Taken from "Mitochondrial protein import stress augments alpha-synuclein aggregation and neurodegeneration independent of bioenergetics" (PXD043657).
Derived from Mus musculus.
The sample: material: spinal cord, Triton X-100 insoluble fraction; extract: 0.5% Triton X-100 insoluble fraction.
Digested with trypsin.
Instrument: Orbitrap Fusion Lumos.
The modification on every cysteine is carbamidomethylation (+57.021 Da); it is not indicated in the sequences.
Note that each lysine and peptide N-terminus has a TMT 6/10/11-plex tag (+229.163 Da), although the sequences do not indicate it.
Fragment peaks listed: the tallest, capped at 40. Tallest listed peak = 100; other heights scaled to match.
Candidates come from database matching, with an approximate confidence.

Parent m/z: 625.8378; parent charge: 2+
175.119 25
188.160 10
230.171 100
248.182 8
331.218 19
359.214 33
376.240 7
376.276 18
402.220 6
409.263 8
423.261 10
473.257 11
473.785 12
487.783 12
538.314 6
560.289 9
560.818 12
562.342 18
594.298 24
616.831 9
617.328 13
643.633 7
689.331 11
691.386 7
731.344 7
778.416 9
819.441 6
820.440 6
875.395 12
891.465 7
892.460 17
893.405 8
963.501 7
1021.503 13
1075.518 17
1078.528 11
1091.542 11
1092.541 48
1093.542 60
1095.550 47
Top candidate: ENSEGEK - 99%
Explained intensity: 42%; Bond coverage: 5 of 6; Source protein: Peptidyl-prolyl cis-trans isomerase G (Ppig, A2AR02); Observed mass: 1249.661 Da
Marked peaks: 230.171 [whole tag] | 331.218 [a1] | 359.214 [b1] | 376.276 [y1] | 473.257 [b2] | 560.289 [b3] | 562.342 [y3] | 616.831 [prec-H2O^2] | 617.328 [prec-NH3^2] | 689.331 [b4] | 691.386 [y4] | 778.416 [y5] | 875.395 [b6] | 892.460 [y6]